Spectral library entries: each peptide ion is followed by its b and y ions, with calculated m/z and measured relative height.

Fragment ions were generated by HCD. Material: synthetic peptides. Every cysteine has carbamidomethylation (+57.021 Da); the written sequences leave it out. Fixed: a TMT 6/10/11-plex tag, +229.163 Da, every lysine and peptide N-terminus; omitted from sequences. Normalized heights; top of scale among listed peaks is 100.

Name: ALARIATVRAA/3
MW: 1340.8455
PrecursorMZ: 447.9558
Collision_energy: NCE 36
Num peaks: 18
161.092 21 y2
301.207 29 b1
317.193 9 y3
321.218 74 b4(2+)
377.760 6 b5(2+)
413.279 21 b6(2+)
414.291 66 b2
416.262 23 y4
429.269 8 y8(2+)
463.803 72 b7(2+)
464.788 10 y9(2+)
485.328 43 b3
513.337 44 b8(2+)
517.309 70 y5
521.330 23 y10(2+)
588.346 100 y6
701.430 50 y7
926.598 2 b7

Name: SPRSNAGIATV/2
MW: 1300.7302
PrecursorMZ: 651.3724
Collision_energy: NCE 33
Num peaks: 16
118.086 3 y1
219.134 27 y2
290.171 4 y3
317.202 13 b1
386.219 6 b5(2+)
421.738 4 b6(2+)
450.248 10 b7(2+)
506.790 43 b8(2+)
542.309 90 b9(2+)
592.833 100 b10(2+)
842.468 1 b6
899.490 4 b7
985.543 9 y10
1012.574 11 b8
1083.611 13 b9
1184.658 1 b10

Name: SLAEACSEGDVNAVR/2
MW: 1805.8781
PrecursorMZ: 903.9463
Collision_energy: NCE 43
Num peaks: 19
175.119 75 y1
274.187 6 y2
317.202 78 b1
345.224 14 y3
430.286 44 b2
459.267 10 y4
501.323 48 b3
558.336 100 y5
630.366 67 b4
701.403 35 b5
730.384 21 y7
861.434 20 b6
946.459 7 y9
948.466 9 b7
1077.508 5 b8
1106.490 8 y10
1177.527 12 y11
1249.557 19 b10
1377.606 6 y13

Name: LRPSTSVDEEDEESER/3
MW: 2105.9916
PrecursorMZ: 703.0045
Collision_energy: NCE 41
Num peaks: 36
175.119 73 y1
250.181 10 b2(2+)
298.708 2 b3(2+)
304.162 8 y2
342.224 6 b4(2+)
343.254 11 b1
391.194 39 y3
392.748 4 b5(2+)
436.264 19 b6(2+)
485.798 9 b7(2+)
499.355 7 b2
520.236 28 y4
543.311 100 b8(2+)
607.833 26 b9(2+)
649.279 56 y5
672.354 18 b10(2+)
729.867 59 b11(2+)
764.306 28 y6
784.488 2 b5
794.389 14 b12(2+)
858.910 4 b13(2+)
871.520 7 b6
882.880 1 y15(2+)
893.348 18 y7
966.947 4 b15(2+)
970.588 2 b7
1022.391 26 y8
1085.615 10 b8
1137.418 22 y9
1214.658 2 b9
1236.486 4 y10
1323.518 5 y11
1424.566 1 y12
1458.727 3 b11
1511.598 1 y13
1608.651 4 y14